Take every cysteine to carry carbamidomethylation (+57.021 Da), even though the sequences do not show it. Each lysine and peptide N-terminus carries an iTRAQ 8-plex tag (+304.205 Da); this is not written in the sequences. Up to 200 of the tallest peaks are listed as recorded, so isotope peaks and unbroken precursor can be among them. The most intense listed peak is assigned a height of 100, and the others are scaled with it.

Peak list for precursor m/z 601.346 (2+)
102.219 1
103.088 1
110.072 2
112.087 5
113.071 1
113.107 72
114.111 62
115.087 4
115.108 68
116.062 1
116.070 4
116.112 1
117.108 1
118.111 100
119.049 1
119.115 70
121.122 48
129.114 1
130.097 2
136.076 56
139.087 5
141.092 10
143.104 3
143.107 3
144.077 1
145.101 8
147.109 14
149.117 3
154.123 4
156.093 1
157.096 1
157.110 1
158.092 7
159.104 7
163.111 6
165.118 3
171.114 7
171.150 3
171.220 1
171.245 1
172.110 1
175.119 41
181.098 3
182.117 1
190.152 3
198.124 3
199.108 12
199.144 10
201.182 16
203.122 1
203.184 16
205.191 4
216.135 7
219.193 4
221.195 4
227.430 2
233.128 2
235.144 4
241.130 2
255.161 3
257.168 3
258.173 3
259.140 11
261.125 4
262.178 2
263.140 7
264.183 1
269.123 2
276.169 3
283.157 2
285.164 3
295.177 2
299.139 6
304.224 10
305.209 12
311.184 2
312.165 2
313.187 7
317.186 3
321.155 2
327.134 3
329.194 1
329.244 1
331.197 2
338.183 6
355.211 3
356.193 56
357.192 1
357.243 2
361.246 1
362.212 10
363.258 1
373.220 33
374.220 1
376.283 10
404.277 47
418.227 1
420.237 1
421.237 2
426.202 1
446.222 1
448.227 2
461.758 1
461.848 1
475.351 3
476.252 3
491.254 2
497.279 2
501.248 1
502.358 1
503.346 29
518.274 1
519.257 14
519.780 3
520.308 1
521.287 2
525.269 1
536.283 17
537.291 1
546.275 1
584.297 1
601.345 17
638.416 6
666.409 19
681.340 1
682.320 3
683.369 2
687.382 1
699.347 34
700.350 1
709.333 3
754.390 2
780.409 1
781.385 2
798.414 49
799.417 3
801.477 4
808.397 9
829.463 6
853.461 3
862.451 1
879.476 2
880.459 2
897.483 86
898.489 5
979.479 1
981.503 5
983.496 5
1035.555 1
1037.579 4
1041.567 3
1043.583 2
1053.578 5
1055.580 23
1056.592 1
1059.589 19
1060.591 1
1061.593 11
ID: VVYYPTR
How sure: 0.99
PTMs: only the fixed ones | Explained intensity: 67% | Neutral mass: 1200.677 Da | Order not fixed by the main ion series: none
Peak annotations: y1 175.119; y2 276.169; y3 373.220; y4 536.283; y5 699.347; y6 798.414; b1 404.277; b2 503.346; b3 666.409; b4 829.463; y1-H2O 157.110; y1-NH3 158.092; y2-NH3 259.140; y3-H2O 355.211; y3-NH3 356.193; y4-H2O 518.274; y4-NH3 519.257; y5-H2O 681.340; y5-NH3 682.320; y6-H2O 780.409; y6-NH3 781.385; a1 376.283; a2 475.351; a3 638.416; a4 801.477; p++ 601.345; int(PT-CO) 171.114; int(PT-H2O) 181.098; int(PT) 199.108; int(YP-CO) 233.128; int(VY-CO) 235.144; int(YP) 261.125; int(VY) 263.140; int(YY-CO) 299.139; int(YY) 327.134; int(VYY) 426.202; R-NH3 immonium 112.087; R immonium 129.114; Y immonium 136.076; tag reporter 113.107; tag reporter 114.111; tag reporter 115.108; tag reporter 116.112; tag reporter 117.108; tag reporter 118.111; tag reporter 119.115; tag reporter 121.122; y3 13C 374.220; y4 13C 537.291; y5 13C 700.350; y6 13C 799.417

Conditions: The sample analysed here came from Capra hircus. Experimental condition: strain: Anhui white goat; material: ovary; itraq mix: prepubertal and pubertal ovaries. Digestion: trypsin. MS instrument: Q Exactive HF.